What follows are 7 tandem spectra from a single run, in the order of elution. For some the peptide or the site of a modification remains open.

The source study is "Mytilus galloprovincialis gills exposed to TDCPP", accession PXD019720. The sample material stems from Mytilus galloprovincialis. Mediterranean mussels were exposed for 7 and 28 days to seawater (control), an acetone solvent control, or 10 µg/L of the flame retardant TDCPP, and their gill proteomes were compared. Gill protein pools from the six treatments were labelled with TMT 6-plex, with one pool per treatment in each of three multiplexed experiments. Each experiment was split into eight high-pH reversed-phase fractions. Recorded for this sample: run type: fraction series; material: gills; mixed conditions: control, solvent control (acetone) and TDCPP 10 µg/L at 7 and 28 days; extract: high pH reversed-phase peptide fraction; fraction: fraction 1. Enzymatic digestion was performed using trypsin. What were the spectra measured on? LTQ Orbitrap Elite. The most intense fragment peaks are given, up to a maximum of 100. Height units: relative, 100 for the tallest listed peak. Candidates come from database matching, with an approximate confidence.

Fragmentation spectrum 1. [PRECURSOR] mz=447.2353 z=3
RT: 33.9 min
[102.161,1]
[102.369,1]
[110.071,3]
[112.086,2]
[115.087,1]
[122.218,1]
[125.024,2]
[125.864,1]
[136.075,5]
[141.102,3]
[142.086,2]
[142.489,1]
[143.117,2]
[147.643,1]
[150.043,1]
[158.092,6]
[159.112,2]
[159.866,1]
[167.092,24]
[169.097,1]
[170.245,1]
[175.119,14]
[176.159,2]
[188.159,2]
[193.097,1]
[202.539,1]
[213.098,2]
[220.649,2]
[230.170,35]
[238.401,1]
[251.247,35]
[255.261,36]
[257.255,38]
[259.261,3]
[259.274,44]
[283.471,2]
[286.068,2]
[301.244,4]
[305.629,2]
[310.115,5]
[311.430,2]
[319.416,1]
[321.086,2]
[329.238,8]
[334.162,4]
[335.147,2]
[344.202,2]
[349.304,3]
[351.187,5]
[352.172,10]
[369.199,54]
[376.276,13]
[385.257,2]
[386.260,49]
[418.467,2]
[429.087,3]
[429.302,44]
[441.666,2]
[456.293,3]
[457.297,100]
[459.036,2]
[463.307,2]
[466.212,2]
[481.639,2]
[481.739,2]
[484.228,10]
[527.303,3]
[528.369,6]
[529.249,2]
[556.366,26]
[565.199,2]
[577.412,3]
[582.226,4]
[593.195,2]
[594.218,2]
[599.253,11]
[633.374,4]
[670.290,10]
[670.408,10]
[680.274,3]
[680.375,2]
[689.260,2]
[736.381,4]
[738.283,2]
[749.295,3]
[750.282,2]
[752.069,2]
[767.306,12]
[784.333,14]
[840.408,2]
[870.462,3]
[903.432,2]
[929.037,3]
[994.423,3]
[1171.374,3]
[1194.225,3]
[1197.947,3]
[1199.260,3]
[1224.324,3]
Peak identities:
175.119  y1 +R
369.199  y2 +H[Carbamidomethyl]
484.228  y3 +D
599.253  y4 +D
670.290  y5 +A
784.333  y6 +N
329.238  b1 +[TMT6plex]-V
386.260  b2 +G
457.297  b3 +A
556.366  b4 +V
670.408  b5 +N
158.092  y1-NH3
351.187  y2-H2O
352.172  y2-NH3
466.212  y3-H2O
582.226  y4-NH3
767.306  y6-NH3
301.244  a1
429.302  a3
528.369  a4
310.115  int DH[Carbamidomethyl]
110.071  imm. H
112.086  imm. R-NH3
230.170  tag ion
Candidates:
1. [TMT6plex]-VGAVNADDH[Carbamidomethyl]R | 75%
Precursor neutral mass: 1338.684 Da

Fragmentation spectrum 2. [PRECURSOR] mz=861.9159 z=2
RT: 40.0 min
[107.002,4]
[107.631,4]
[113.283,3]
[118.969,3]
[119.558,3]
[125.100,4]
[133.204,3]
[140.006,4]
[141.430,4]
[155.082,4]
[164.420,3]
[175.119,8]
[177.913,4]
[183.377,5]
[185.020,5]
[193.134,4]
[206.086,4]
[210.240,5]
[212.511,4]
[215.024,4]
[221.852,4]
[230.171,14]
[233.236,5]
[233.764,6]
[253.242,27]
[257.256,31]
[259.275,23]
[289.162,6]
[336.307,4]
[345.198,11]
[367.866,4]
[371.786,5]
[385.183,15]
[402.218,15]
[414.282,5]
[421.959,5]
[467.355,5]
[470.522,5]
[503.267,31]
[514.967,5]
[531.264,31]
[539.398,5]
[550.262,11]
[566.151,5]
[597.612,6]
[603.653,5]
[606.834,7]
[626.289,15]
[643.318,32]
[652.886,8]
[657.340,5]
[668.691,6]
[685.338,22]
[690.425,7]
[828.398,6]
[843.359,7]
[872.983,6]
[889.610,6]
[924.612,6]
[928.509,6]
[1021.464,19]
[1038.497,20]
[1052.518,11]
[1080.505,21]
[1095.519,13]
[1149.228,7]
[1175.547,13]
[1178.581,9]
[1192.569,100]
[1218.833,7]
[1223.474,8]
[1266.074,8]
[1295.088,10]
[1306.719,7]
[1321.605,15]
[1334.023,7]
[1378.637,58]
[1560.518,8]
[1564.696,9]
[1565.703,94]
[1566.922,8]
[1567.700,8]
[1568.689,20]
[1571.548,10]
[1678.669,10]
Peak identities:
175.119  y1 +R
289.162  y3 +GG
643.318  y7
828.398  y9 +GQ
1038.497  y11 +PP[Oxidation]
1095.519  y12 +G
1192.569  y13 +P
1378.637  y15 +GE
345.198  b1 +[TMT6plex]-D
402.218  b2 +G
531.264  b3 +E
685.338  b5 +PG
1080.505  b9
1321.605  b12 +PGS
385.183  y4-NH3
626.289  y7-NH3
1021.464  y11-NH3
1175.547  y13-NH3
503.267  a3
657.340  a5
1052.518  a9
155.082  int PG
550.262  int PGPP[Oxidation]GQ
230.171  tag ion
Candidates:
1. [TMT6plex]-DGEPGPP[Oxidation]GQPGSP[Oxidation]GGR | 65%
Precursor neutral mass: 1721.817 Da

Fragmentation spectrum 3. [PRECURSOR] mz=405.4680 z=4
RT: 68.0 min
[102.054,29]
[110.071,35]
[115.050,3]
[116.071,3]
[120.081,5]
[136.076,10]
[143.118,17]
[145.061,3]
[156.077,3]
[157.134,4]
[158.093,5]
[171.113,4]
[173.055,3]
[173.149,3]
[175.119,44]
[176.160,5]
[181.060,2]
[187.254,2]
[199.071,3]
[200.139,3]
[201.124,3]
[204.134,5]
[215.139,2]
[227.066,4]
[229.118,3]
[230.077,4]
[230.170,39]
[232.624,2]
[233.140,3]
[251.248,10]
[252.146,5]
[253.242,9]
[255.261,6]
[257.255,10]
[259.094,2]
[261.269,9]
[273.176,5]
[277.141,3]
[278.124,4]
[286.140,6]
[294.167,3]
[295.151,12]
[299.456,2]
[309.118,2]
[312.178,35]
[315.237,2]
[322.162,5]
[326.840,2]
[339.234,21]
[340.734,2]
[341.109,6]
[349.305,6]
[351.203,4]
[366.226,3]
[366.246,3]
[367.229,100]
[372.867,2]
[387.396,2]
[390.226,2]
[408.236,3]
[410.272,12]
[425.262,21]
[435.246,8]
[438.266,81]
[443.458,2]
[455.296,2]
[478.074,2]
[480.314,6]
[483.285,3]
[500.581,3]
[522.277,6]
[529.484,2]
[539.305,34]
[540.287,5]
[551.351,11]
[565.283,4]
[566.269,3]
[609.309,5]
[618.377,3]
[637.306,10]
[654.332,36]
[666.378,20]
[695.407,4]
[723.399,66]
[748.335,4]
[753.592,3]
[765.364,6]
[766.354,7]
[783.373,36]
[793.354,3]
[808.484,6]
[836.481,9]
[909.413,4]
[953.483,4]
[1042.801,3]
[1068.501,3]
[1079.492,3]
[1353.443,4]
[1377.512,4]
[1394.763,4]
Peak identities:
175.119  y1 +R
312.178  y2 +H
425.262  y3 +L
539.305  y4 +N
654.332  y5 +N[Deamidated]
783.373  y6 +E
953.483  y8 +GL
1068.501  y9 +D
367.229  b1 +[TMT6plex]-H
438.266  b2 +A
551.351  b3 +L
666.378  b4 +D
723.399  b5 +G
836.481  b6 +L
158.093  y1-NH3
294.167  y2-H2O
295.151  y2-NH3
408.236  y3-NH3
522.277  y4-NH3
637.306  y5-NH3
765.364  y6-H2O
766.354  y6-NH3
339.234  a1
410.272  a2
695.407  a5
808.484  a6
540.287  parent 3+
143.118  int GL-CO
145.061  int DG-CO
171.113  int GL
173.055  int DG
201.124  int LD-CO
229.118  int LD
230.077  int N[Deamidated]N
286.140  int LDG
102.054  imm. E
110.071  imm. H
230.170  tag ion
Candidates:
1. [TMT6plex]-HALDGLEN[Deamidated]NLHR | 80%
2. [TMT6plex]-HALDGLENN[Deamidated]LHR | 20%
Organism: Mytilus galloprovincialis | Precursor neutral mass: 1617.843 Da

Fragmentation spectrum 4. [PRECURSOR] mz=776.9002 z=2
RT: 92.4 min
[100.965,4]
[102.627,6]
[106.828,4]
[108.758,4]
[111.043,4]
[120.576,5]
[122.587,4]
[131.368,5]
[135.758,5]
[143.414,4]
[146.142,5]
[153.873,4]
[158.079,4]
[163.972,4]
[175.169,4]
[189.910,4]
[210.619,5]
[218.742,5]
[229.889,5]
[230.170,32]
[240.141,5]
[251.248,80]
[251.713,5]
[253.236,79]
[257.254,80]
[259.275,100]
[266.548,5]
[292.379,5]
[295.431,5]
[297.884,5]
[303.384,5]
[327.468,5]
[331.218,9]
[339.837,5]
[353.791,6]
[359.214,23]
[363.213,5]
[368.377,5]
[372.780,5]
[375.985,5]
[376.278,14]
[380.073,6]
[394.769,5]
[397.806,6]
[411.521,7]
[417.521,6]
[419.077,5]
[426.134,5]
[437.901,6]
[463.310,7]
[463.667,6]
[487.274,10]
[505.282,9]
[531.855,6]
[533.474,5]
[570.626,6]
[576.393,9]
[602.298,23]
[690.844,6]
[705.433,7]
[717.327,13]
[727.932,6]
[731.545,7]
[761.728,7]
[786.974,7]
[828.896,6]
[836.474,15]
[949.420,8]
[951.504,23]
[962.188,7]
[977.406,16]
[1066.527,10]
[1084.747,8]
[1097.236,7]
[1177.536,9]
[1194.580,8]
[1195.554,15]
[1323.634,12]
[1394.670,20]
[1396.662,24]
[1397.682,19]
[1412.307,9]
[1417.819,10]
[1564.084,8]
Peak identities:
376.278  y1 +K[TMT6plex]
463.310  y2 +S
576.393  y3 +L
705.433  y4 +E
836.474  y5 +M
951.504  y6 +D
1066.527  y7 +N[Deamidated]
1194.580  y8 +Q
359.214  b1 +[TMT6plex]-E
487.274  b2 +Q
602.298  b3 +N[Deamidated]
717.327  b4 +D
977.406  b6 +ME
1177.536  b8 +LS
331.218  a1
949.420  a6
230.170  tag ion
Candidates:
1. [TMT6plex]-EQN[Deamidated]DMELSK[TMT6plex] | 99%
Precursor mass error: +0.1 ppm | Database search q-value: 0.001 | Organism: Mytilus galloprovincialis | Precursor neutral mass: 1551.786 Da

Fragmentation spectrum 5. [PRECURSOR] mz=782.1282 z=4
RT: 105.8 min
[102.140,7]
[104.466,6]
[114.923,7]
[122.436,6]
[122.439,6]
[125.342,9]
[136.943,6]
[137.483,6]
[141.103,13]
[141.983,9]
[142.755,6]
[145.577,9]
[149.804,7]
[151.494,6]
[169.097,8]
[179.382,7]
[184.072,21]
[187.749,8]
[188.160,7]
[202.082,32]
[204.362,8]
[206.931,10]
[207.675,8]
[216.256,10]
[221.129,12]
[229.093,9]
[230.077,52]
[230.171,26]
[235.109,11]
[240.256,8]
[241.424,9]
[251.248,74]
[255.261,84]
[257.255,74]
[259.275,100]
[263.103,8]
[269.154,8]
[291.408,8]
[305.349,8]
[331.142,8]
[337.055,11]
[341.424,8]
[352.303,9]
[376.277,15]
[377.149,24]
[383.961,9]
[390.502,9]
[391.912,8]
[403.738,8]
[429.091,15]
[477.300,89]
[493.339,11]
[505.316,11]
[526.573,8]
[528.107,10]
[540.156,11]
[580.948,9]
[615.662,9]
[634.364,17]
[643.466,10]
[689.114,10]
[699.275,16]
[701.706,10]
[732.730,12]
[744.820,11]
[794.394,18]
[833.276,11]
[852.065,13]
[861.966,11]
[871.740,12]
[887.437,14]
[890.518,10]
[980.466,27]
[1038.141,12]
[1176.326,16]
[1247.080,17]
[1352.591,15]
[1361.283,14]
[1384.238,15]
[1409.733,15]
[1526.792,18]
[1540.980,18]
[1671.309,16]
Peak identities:
376.277  y1 +K[TMT6plex]
505.316  y2 +E
634.364  y3 +E
794.394  y4 +C[Carbamidomethyl]
980.466  y5 +W
1352.591  y8 +ENE
230.077  b2 +ND
377.149  b3 +F
887.437  b13 2+
202.082  a2
230.171  tag ion
Candidates:
1. NDFTPAEEEQVRK[TMT6plex]ENEWC[Carbamidomethyl]EEK[TMT6plex] | 90%
Precursor mass error: +0.8 ppm | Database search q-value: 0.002 | Organism: Mytilus galloprovincialis | Precursor neutral mass: 3124.484 Da

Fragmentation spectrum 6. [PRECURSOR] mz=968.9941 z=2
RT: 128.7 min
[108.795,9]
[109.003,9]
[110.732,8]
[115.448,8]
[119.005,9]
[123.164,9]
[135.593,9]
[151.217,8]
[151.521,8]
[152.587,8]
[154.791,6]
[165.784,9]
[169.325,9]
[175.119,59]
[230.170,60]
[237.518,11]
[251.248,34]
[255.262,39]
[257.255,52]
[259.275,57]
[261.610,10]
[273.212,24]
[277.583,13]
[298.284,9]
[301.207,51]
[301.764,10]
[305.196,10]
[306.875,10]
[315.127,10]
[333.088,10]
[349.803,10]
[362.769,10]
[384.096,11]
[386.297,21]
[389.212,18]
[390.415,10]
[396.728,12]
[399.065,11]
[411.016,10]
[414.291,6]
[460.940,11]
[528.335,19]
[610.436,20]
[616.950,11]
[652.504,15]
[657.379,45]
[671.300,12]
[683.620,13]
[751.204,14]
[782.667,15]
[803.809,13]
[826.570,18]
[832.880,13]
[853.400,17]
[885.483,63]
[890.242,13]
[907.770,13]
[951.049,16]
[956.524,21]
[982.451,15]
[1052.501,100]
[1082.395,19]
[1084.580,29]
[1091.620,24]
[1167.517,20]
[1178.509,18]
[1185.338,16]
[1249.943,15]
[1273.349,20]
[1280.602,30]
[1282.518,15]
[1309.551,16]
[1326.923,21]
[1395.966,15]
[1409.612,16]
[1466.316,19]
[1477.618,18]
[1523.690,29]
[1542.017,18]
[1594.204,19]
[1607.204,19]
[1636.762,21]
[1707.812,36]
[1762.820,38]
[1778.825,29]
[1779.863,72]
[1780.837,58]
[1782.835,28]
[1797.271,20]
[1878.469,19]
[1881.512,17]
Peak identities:
175.119  y1 +R
389.212  y3 +VD
853.400  y7
1052.501  y9 +AQ
1167.517  y10 +N[Deamidated]
1280.602  y11 +L
1523.690  y13 +NE
1636.762  y14 +I
301.207  b1 +[TMT6plex]-A
414.291  b2 +I
528.335  b3 +N
657.379  b4 +E
885.483  b6 +LN[Deamidated]
956.524  b7 +A
1084.580  b8 +Q
273.212  a1
386.297  a2
315.127  int N[Deamidated]AQ
230.170  tag ion
Candidates:
1. [TMT6plex]-AINELN[Deamidated]AQYATEVDR | 99%
Precursor mass error: -0.2 ppm | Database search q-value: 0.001 | Organism: Mytilus galloprovincialis | Precursor neutral mass: 1935.974 Da

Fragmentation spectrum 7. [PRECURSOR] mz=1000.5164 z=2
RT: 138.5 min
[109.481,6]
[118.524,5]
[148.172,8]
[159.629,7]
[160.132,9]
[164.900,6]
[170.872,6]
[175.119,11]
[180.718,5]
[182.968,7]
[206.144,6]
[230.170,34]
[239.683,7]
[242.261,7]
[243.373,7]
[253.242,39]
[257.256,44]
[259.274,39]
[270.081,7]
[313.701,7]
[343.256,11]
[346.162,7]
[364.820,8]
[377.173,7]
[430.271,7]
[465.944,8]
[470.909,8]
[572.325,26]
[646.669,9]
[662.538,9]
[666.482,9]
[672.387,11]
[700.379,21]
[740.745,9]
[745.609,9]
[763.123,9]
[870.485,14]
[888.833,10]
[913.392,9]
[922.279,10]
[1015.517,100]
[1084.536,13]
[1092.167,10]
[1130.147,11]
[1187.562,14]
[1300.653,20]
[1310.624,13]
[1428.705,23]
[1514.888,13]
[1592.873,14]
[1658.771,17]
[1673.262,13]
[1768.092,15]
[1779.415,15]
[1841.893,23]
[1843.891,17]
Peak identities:
175.119  y1 +R
1015.517  y9
1187.562  y11 +GN[Deamidated]
1300.653  y12 +L
1428.705  y13 +Q
343.256  b1 +[TMT6plex]-L
572.325  b3 +ND
700.379  b4 +Q
870.485  b6 +LG
672.387  a4
230.170  tag ion
Candidates:
1. [TMT6plex]-LNDQLGN[Deamidated]NEGELANLR | 85%
Precursor mass error: +0.5 ppm | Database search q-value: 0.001 | Organism: Mytilus galloprovincialis | Precursor neutral mass: 1999.018 Da